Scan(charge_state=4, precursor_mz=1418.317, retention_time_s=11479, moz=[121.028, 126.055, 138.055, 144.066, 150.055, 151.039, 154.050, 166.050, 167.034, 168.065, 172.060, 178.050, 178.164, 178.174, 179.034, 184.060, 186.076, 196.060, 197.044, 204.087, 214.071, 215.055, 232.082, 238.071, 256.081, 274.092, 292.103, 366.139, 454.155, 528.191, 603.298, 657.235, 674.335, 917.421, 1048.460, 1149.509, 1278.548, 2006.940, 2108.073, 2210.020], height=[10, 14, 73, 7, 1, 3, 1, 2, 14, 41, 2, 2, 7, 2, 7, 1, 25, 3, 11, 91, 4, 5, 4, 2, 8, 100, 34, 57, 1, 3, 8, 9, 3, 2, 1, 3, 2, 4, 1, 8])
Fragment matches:
138.06	HexNAc fragment oxonium
144.07	HexNAc fragment oxonium
168.07	HexNAc-2H2O oxonium
186.08	HexNAc-H2O oxonium
204.09	HexNAc oxonium
274.09	NeuAc-H2O oxonium
292.10	NeuAc oxonium
366.14	HexHexNAc oxonium
528.19	Hex2HexNAc oxonium
603.30	y5
657.24	HexHexNAcNeuAc oxonium
674.34	y6
917.42	y8
1048.46	y9
1149.51	y10
1278.55	y11
2006.94	Y0
2210.02	Y1
Possible identities:
1. AVISMLNETMNEAPEETK carrying about 3663 Da of N-glycan of unsettled composition, probability 0.90

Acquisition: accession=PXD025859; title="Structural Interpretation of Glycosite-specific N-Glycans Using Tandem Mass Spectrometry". Recorded for this sample: organism: Mus musculus; material: brain; treatment: untreated; extract: C18 desalting, MAX then HILIC glycopeptide enrichment. The digest was prepared with trypsin. Fragmentation: HCD; instrument: Orbitrap Fusion Lumos.